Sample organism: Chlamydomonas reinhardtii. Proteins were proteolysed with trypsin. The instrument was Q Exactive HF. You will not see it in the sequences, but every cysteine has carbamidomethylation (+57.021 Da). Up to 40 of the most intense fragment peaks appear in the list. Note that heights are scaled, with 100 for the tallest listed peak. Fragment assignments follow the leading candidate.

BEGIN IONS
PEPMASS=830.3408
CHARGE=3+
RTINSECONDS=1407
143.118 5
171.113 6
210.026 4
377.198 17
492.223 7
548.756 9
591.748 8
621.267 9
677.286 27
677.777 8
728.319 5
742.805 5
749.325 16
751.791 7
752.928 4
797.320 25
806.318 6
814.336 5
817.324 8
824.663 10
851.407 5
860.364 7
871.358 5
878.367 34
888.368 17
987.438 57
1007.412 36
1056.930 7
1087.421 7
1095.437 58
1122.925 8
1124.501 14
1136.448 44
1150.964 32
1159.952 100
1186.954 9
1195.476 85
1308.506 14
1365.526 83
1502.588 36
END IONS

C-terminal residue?
Arginine [R].

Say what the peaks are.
{"377.198": "y3", "492.223": "y4", "621.267": "y5", "749.325": "y6", "878.367": "y7", "1007.412": "y8", "1136.448": "y9", "1308.506": "y11", "1365.526": "y12", "1502.588": "y13", "751.791": "y13^2+", "1095.437": "y19^2+", "1159.952": "y20^2+", "1195.476": "y21^2+", "171.113": "b2", "987.438": "b9", "1124.501": "b10", "677.286": "b13^2+", "1056.930": "b19^2+", "860.364": "y7-H2O", "1150.964": "y20-H2O^2+", "1186.954": "y21-NH3^2+", "797.320": "b15-H2O^2+", "143.118": "a2", "824.663": "prec-NH3^3+"}

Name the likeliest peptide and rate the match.
1. VAESAEREDHGGDEEEQEDMAR	high

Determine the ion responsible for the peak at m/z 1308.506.
m/z 1308.506 is due to y11, that is, the last 11 residues (GDEEEQEDMAR), charge 1+.

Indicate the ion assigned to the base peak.
At m/z 1159.952: y20^2+, corresponding to the last 20 residues (ESAEREDHGGDEEEQEDMAR), charge 2+.

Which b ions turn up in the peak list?
b2, b9, b10, b13 and b19.